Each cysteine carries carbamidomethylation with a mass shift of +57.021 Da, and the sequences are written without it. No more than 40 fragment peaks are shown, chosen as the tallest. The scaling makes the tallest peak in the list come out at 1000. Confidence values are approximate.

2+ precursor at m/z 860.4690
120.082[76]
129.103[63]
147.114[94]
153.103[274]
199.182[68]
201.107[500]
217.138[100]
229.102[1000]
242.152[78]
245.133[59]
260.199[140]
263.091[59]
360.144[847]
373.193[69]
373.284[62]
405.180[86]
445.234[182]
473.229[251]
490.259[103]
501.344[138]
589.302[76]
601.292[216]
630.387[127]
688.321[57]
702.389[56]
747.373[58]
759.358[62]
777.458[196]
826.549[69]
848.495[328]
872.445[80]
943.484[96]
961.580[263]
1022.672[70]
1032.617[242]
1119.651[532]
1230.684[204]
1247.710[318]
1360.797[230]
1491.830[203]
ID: PMMLQSALAFEQIIK (confidence 0.99)
Modifications: none | Monoisotopic mass: 1718.9099 Da | Intensity explained: 90% | Bond coverage: 13 of 14 | Protein: Cytoplasmic dynein 2 heavy chain 1 (DYNC2H1, Q8NCM8) | Position in protein: 637-651 | Order taken from the database: P1-M2
Peak annotations:
147.114: y1+
260.199: y2+
373.284: y3+
501.344: y4+
630.387: y5+
777.458: y6+
848.495: y7+
961.580: y8+
1032.617: y9+
1119.651: y10+
1247.710: y11+
1360.797: y12+
1491.830: y13+
229.102: b2+
360.144: b3+
473.229: b4+
601.292: b5+
688.321: b6+
759.358: b7+
872.445: b8+
943.484: b9+
129.103: y1-H2O+
1230.684: y11-NH3+
201.107: a2+
445.234: a4+
217.138: int(ML-CO)
242.152: int(LQ)
245.133: int(ML)
263.091: int(MM)
373.193: int(MLQ)
405.180: int(FEQ)
120.082: imm F

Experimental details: Source species: Homo sapiens. The protease used was trypsin. Fragmentation: HCD.